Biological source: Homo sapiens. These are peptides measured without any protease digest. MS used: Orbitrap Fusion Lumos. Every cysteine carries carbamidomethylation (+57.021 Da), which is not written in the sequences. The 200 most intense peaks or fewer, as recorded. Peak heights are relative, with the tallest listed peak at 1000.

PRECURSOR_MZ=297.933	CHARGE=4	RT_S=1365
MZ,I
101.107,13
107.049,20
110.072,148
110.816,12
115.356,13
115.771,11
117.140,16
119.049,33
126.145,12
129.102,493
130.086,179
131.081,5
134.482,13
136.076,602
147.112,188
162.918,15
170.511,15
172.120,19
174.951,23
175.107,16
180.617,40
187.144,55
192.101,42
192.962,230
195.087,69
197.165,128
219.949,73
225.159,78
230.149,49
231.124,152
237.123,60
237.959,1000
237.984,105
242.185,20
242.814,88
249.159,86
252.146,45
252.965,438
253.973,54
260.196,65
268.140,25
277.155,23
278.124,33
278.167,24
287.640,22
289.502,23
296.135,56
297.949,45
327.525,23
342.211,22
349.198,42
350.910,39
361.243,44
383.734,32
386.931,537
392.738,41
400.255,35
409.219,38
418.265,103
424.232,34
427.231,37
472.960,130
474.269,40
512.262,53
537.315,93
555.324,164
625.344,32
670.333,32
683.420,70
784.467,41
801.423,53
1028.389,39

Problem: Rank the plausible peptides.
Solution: KLYTKHGTLK
Confidence in the match: 0.99

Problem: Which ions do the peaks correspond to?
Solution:
y1: 147.112
y2: 260.196
y3: 361.243
y4: 418.265
y5: 555.324
y5 2+: 278.167
y6: 683.420
y6 2+: 342.211
y7: 784.467
y7 2+: 392.738
y8 2+: 474.269
b2: 242.185
y1-H2O: 129.102
y1-NH3: 130.086
y3-H2O 2+: 172.120
y4-H2O: 400.255
y5-H2O: 537.315
y7-H2O 2+: 383.734
b2-NH3: 225.159
a1: 101.107
internal HGT-H2O: 278.124
internal HGT: 296.135
internal HGTL: 409.219
internal TKHG: 424.232
immonium H: 110.072
immonium Y: 136.076